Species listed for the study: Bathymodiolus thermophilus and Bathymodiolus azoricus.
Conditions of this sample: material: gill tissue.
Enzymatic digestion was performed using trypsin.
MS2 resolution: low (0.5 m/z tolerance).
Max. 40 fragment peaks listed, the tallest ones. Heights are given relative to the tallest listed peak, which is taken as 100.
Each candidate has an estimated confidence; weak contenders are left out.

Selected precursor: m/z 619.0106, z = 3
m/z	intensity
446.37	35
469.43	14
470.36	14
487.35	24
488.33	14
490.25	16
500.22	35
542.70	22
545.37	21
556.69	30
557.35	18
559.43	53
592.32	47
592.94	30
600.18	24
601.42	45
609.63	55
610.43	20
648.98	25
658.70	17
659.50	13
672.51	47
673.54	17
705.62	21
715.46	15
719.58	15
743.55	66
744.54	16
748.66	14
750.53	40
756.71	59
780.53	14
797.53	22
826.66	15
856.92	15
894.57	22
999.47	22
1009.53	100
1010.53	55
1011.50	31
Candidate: AAEQLQDKDIALIELGK
Confidence: 0.90
Alternatives: none in contention
Chemical formula: C81H139N21O28
Share of listed intensity explained: 38%
Cleavages seen: 7 of 16
Observed mass: 1854.010 Da
Fragment matches:
ion	m/z
y4	446.37
b9^2	500.22
b10^2	556.69
y5	559.43
b11^2	592.32
b12^2	648.98
y6	672.51
y6+i	673.54
b13^2	705.62
y7	743.55
y7+i	744.54
b15^2	826.66
y15^2	856.92
b9	999.47